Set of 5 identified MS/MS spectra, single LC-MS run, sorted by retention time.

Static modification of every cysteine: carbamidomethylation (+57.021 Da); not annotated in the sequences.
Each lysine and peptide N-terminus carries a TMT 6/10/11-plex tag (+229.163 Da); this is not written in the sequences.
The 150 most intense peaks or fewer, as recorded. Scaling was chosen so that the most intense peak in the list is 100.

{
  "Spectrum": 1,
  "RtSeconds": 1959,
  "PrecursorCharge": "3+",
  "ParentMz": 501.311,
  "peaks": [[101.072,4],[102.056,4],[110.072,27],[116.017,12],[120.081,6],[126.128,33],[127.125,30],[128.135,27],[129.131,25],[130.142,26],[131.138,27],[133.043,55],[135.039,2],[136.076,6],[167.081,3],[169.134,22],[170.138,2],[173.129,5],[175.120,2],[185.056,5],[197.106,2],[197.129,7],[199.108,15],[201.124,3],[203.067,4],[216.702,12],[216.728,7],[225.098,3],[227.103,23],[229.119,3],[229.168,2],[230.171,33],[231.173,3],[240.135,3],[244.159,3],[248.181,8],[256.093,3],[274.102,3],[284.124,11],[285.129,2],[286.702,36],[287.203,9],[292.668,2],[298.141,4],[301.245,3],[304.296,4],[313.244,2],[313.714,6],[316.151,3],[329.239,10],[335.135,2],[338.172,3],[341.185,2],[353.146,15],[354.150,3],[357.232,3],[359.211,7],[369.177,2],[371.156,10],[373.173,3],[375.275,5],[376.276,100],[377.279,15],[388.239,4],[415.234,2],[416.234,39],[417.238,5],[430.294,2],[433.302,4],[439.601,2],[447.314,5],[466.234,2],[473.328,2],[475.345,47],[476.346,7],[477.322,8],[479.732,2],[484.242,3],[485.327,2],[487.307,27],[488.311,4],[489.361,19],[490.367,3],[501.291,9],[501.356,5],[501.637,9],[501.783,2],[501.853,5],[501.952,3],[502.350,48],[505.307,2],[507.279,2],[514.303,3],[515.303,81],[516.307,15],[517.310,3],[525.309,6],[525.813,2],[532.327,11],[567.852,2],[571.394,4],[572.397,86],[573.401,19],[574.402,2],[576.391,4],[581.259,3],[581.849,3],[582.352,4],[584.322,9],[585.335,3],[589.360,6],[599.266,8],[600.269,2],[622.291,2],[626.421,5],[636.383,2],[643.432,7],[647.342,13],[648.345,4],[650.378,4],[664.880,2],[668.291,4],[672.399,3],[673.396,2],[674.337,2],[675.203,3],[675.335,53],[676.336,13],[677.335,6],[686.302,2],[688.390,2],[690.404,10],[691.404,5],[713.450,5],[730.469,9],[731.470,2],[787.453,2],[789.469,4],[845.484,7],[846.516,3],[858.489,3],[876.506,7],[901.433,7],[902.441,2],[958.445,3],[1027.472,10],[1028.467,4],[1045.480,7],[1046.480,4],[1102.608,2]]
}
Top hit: VPYTVSHLK (99%)
Measured neutral mass: 1500.911 Da
Termini: one end was not made by the enzyme
Assignments: 376.276: y1 | 126.128: reporter ion | 230.171: tag ion | 127.125: reporter ion | 110.072: imm. H | 128.135: reporter ion | 131.138: reporter ion | 130.142: reporter ion | 129.131: reporter ion | 489.361: y2 | 377.279: y1 13C | 329.239: b1 | 690.404: b4 | 876.506: b6 | 313.714: y3^2+ | 136.076: imm. Y | 589.360: b3 | 626.421: y3 | 713.450: y4 | 691.404: b4 13C | 789.469: b5 | 490.367: y2 13C | 672.399: b4-H2O | 301.245: a1 | 858.489: b6-H2O | 231.173: tag ion 13C | 357.232: y4^2+ | 673.396: b4-H2O 13C | 507.279: b7^2+

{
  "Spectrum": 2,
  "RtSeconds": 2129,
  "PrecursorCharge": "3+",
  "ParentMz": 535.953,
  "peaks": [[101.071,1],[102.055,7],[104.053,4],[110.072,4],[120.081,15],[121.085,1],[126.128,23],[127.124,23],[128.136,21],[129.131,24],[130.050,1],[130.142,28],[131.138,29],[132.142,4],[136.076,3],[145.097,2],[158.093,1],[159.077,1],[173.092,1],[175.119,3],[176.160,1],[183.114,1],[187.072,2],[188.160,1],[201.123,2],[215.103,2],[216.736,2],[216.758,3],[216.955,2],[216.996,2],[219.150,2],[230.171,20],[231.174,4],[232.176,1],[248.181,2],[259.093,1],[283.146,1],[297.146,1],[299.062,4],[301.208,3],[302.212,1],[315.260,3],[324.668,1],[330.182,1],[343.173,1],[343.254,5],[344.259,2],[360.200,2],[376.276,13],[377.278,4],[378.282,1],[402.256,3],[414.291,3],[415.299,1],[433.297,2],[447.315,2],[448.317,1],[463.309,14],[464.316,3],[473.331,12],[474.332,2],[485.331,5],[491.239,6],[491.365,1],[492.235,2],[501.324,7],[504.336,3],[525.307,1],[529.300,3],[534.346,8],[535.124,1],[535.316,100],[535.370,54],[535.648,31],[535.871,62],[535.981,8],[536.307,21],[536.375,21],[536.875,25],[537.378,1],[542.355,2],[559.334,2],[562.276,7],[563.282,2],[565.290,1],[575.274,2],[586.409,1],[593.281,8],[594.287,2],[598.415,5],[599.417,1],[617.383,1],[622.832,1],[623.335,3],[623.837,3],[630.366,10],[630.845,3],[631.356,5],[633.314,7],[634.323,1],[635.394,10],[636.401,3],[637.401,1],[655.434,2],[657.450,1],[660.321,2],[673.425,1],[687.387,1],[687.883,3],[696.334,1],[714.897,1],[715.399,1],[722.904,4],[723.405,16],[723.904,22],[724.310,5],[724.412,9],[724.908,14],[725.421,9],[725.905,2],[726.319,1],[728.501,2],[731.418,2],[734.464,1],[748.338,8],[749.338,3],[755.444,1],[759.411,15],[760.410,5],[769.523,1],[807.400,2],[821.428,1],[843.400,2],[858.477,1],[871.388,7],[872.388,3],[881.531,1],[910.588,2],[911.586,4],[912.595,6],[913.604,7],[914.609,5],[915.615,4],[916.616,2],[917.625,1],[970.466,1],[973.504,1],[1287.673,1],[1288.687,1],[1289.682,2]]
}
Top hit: DM(+15.99)TMFVTASK picked at isotope +1 (99%)
Measured neutral mass: 1604.837 Da (M+1 peak)
Assignments: 131.138: reporter ion | 130.142: reporter ion | 129.131: reporter ion | 126.128: reporter ion | 127.124: reporter ion | 128.136: reporter ion | 230.171: tag ion | 120.081: imm. F | 463.309: y2 | 376.276: y1 | 635.394: y4 | 534.346: y3 | 593.281: b3 | 871.388: b5 | 231.174: tag ion 13C | 132.142: reporter ion 13C | 104.053: imm. M | 377.278: y1 13C | 872.388: b5 13C | 636.401: y4 13C | 464.316: y2 13C | 492.235: b2 | 660.321: b4-CH4SO | 594.287: b3 13C | 843.400: a5 | 575.274: b3-H2O | 734.464: y5 | 378.282: y1 13C2 | 970.466: b6 | 881.531: y6 | 617.383: y4-H2O | 121.085: imm. F 13C | 232.176: tag ion 13C2 | 565.290: a3 | 637.401: y4 13C2

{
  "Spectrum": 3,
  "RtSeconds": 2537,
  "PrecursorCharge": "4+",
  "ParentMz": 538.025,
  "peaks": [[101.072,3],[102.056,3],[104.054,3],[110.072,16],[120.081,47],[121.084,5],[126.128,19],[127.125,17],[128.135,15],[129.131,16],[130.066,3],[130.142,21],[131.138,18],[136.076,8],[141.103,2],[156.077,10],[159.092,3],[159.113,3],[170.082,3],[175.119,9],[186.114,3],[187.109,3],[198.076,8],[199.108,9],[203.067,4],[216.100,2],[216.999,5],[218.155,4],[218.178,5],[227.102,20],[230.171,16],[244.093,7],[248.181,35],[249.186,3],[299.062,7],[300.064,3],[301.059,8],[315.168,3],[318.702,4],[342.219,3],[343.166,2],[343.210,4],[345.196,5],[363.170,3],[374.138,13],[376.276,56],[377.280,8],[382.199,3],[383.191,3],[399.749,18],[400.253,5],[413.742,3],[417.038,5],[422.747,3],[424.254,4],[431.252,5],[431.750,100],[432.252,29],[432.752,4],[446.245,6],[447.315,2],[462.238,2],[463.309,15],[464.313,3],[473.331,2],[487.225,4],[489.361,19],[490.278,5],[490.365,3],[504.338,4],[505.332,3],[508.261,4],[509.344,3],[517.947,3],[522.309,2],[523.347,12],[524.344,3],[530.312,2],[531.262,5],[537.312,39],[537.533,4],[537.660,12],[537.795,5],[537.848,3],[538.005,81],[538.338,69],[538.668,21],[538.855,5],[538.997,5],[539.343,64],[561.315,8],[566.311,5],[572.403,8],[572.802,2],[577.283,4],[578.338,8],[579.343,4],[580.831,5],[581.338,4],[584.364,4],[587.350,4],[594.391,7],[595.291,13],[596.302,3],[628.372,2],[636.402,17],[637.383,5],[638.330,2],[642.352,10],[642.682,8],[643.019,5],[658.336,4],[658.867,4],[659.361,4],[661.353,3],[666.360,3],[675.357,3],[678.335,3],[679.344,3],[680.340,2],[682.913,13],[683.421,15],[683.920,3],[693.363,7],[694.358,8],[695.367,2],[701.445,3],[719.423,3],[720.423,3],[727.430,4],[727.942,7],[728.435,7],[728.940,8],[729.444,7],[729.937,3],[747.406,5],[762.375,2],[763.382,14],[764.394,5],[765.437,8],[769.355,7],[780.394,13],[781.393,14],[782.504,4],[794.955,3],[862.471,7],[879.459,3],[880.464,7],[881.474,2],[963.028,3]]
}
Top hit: YDSVSVFN(+0.98)GAVSDDSK (90%)
Measured neutral mass: 2148.071 Da
Assignments: 376.276: y1 | 120.081: imm. F | 130.142: reporter ion | 126.128: reporter ion | 131.138: reporter ion | 127.125: reporter ion | 230.171: tag ion | 129.131: reporter ion | 128.135: reporter ion | 463.309: y2 | 763.382: b5-H2O | 781.393: b5 | 595.291: b3 | 780.394: y5 | 578.338: y3 | 136.076: imm. Y | 377.280: y1 13C | 694.358: b4 | 561.315: y3-NH3 | 693.363: y4 | 244.093: N(+0.98)GA internal | 880.464: b6 | 121.084: imm. F 13C | 508.261: b2 | 579.343: y3 13C | 577.283: b3-H2O | 464.313: y2 13C | 675.357: y4-H2O | 315.168: GAVS internal | 879.459: y6 | 881.474: b6 13C | 695.367: b4 13C

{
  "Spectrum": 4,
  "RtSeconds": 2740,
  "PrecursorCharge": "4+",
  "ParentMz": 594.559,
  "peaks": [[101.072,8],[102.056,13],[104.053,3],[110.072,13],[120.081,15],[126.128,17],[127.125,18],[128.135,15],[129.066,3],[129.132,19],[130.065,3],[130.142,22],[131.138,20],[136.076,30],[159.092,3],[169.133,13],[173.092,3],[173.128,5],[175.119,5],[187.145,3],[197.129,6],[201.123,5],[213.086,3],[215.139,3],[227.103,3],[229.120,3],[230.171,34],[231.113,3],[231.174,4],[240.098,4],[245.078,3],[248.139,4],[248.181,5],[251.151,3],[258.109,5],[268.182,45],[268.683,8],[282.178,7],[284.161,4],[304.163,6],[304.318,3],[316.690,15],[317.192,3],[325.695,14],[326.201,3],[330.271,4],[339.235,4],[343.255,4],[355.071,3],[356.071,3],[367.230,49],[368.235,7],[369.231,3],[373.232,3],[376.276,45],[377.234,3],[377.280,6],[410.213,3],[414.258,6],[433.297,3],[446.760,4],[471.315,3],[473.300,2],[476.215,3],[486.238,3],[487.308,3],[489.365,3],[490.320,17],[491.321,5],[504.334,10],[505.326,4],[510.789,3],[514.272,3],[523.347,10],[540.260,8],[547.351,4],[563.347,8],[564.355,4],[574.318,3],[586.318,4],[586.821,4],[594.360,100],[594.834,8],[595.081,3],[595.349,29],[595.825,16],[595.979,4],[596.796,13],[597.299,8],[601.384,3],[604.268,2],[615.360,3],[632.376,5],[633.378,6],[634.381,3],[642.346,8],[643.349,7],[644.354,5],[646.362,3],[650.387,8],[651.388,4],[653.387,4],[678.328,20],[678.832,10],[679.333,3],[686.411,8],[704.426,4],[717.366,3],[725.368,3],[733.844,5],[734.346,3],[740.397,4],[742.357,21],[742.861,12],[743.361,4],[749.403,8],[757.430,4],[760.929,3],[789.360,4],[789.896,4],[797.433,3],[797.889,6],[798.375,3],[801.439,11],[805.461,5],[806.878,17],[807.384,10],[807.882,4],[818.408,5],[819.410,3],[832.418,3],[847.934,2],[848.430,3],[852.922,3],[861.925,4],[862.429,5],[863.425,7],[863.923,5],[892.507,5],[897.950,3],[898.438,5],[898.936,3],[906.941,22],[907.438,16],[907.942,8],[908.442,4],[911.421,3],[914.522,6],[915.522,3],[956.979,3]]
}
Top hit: HPVSLEQYLMEGSYNK with a sodium ion in place of a proton (+21.982 Da); the site is not settled (90%)
Measured neutral mass: 2374.207 Da
Assignments: 367.230: b1 | 376.276: y1 | 230.171: tag ion | 136.076: imm. Y | 130.142: reporter ion | 906.941: y13^2+ | 742.357: y10^2+ | 131.138: reporter ion | 678.328: y9^2+ | 129.132: reporter ion | 127.125: reporter ion | 806.878: y11^2+ | 490.320: y2 | 126.128: reporter ion | 907.438: y13^2+ 13C | 128.135: reporter ion | 316.690: b4-H2O^2+ | 325.695: b4^2+ | 596.796: y8^2+ | 169.133: PV-CO internal | 102.056: imm. E | 110.072: imm. H | 742.861: y10^2+ 13C | 807.384: y11^2+ 13C | 678.832: y9^2+ 13C | 563.347: b3 | 650.387: b4 | 540.260: y7^2+ | 101.072: imm. Q | 907.942: y13^2+ 13C2 | 597.299: y8^2+ 13C | 282.178: b3^2+ | 863.425: y12^2+ | 368.235: b1 13C | 377.280: y1 13C | 197.129: PV internal | 892.507: b6 | 863.923: y12^2+ 13C | 733.844: y10-NH3^2+ | 173.128: SL-CO internal | 632.376: b4-H2O | 898.438: y13-NH3^2+ | 818.408: b12^2+ | 201.123: SL internal | 258.109: EQ internal | 862.429: b13^2+ 13C | 491.321: y2 13C | 651.388: b4 13C | 789.896: b11^2+ | 564.355: b3 13C | 339.235: a1 | 743.361: y10^2+ 13C2 | 861.925: b13^2+ | 807.882: y11^2+ 13C2 | 284.161: PVS internal | 240.098: EQ-H2O internal | 446.760: b6^2+ | 231.174: tag ion 13C | 653.387: y3 | 908.442: y13^2+ 13C3 | 510.789: b7^2+ | 798.375: y11-NH3^2+ | 104.053: imm. M | 898.936: y13-NH3^2+ 13C | 734.346: y10-NH3^2+ 13C | 852.922: b13-H2O^2+ | 317.192: b4-H2O^2+ 13C | 797.433: y5 | 679.333: y9^2+ 13C2 | 373.232: b5-H2O^2+ | 473.300: y2-NH3

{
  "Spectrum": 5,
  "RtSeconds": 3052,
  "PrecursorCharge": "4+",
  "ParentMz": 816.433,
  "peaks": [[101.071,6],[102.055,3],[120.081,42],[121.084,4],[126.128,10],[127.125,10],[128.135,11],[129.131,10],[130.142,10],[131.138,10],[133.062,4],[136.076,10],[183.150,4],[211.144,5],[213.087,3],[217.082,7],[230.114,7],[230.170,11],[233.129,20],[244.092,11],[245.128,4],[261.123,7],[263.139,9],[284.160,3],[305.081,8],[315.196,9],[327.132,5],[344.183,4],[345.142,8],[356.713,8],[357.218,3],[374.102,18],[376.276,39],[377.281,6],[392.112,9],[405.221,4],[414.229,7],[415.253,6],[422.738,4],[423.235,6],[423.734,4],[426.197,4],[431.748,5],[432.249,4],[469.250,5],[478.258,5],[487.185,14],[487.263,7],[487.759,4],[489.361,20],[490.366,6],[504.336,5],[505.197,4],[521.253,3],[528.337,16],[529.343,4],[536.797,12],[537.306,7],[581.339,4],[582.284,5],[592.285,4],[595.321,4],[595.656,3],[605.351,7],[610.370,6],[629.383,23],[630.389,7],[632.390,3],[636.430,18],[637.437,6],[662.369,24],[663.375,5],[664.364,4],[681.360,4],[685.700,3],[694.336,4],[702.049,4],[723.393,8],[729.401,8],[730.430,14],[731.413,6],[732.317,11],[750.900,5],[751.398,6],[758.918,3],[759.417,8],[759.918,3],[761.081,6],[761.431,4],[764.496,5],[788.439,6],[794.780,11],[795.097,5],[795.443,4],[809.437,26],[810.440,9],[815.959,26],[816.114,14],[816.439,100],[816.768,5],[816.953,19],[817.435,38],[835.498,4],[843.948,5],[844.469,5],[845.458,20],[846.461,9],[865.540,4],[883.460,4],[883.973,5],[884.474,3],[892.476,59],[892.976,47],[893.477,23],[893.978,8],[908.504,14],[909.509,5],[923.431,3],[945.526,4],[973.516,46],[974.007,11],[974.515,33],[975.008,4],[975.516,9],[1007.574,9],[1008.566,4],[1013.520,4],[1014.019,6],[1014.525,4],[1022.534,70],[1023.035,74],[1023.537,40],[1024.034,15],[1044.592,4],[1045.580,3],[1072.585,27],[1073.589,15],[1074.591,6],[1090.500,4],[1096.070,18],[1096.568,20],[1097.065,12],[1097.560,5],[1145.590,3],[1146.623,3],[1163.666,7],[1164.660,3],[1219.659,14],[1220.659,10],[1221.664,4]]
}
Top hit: GQLTTDQVFPYPSVLNEEQTQFLK + a sodium ion in place of a proton (+21.982 Da) (site open) (90%)
Measured neutral mass: 3261.703 Da
Assignments: 1023.035: y15^2+ 13C | 1022.534: y15^2+ | 892.476: y13^2+ | 892.976: y13^2+ 13C | 973.516: b7 | 120.081: imm. F | 1023.537: y15^2+ 13C2 | 376.276: y1 | 974.515: b7 13C | 1072.585: b8 | 629.383: b4 | 893.477: y13^2+ 13C2 | 489.361: y2 | 1096.568: y16^2+ 13C | 845.458: b6 | 233.129: PY-CO internal | 1096.070: y16^2+ | 636.430: y3 | 528.337: b3 | 1024.034: y15^2+ 13C3 | 1073.589: b8 13C | 730.430: b5 | 1219.659: b9 | 1097.065: y16^2+ 13C2 | 128.135: reporter ion | 230.170: tag ion | 244.092: DQ internal | 127.125: reporter ion | 130.142: reporter ion | 1220.659: b9 13C | 136.076: imm. Y | 131.138: reporter ion | 129.131: reporter ion | 126.128: reporter ion | 846.461: b6 13C | 975.516: b7 13C2 | 893.978: y13^2+ 13C3 | 345.142: TDQ internal | 261.123: PY internal | 630.389: b4 13C | 217.082: TD internal | 230.114: QT internal | 637.437: y3 13C | 490.366: y2 13C | 377.281: y1 13C | 101.071: imm. Q | 1074.591: b8 13C2 | 751.398: y10^2+ 13C | 1014.019: y15-NH3^2+ | 415.253: b2 | 327.132: TDQ-H2O internal | 1097.560: y16^2+ 13C3 | 750.900: y10^2+ | 843.948: y12^2+ | 764.496: y4 | 529.343: b3 13C | 245.128: FP internal | 1014.525: y15-NH3^2+ 13C | 945.526: a7 | 1013.520: y15-H2O^2+ | 1044.592: a8 | 865.540: y5 | 1221.664: b9 13C2 | 121.084: imm. F 13C | 102.055: imm. E | 284.160: PSV internal

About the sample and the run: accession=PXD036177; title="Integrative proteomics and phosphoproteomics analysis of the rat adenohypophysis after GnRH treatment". The sample originates from Rattus norvegicus. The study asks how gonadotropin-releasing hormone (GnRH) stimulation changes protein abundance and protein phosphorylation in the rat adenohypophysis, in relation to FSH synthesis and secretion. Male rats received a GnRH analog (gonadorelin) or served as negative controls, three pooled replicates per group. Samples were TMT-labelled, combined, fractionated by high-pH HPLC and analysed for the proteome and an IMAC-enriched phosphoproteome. Recorded for this sample: material: adenohypophysis; multiplexed conditions: negative control and GnRH (gonadorelin) treated. The digesting enzyme was trypsin. Fragment spectra were generated by HCD and measured on Q Exactive HF.